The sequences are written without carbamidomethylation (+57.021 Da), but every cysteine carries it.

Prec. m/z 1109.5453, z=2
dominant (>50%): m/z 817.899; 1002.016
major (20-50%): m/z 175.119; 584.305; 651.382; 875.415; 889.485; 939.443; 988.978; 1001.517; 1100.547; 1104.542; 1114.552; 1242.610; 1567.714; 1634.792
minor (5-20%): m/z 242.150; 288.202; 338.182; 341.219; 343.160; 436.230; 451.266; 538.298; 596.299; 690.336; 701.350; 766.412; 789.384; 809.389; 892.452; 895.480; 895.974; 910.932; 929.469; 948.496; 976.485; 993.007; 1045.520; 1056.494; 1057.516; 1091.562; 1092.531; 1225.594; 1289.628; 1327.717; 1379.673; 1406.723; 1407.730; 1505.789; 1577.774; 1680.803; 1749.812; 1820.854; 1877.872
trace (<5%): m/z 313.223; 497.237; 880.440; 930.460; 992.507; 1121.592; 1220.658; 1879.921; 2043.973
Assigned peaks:
mz,ion
175.119,y(1) +R
288.202,y(2) +L
451.266,y(3) +Y
538.298,y(4) +S
651.382,y(5) +I
766.412,y(6) +D
929.469,y(7) +Y
1114.552,y(9) +GQ
1242.610,y(10) +Q
1379.673,y(11) +H
690.336,y(11)++
1577.774,y(13) +PT
789.384,y(13)++
1634.792,y(14) +G
817.899,y(14)++
1749.812,y(15) +D
875.415,y(15)++
1820.854,y(16) +A
910.932,y(16)++
1877.872,y(17) +G
939.443,y(17)++
988.978,y(18)++ +V
1045.520,y(19)++ +I
242.150,b(3) +AGI
341.219,b(4) +V
584.305,b(7) +GAD
976.485,b(11)
1104.542,b(12) +Q
1289.628,b(14) +GQ
1567.714,b(16) +YD
1680.803,b(17) +I
2043.973,b(20) +SYL
1225.594,y(10)-NH3
809.389,y(14)-NH3++
313.223,a(4)
948.496,a(11)
1100.547,prec-H2O++
343.160,int VGAD
Peptide candidates:
- AGIVGADGPTHQGQYDISYLR [99%]
PTMs: none; Elemental formula: C97H148N28O32; Theoretical neutral mass: 2217.0814 Da; Precursor mass error: -2.4 ppm; Cleavages seen: 17 of 20; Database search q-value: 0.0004; Precursor neutral mass: 2217.076 Da; Order not shown by the fragments: A1-G2, P9-T10, G13-Q14

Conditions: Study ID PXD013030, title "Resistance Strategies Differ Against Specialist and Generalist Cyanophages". Experimental condition: organism: Synechococcus; treatment: cyanophage infection. Protease used: trypsin. Peptides were fragmented with HCD and the spectra were recorded on Q Exactive.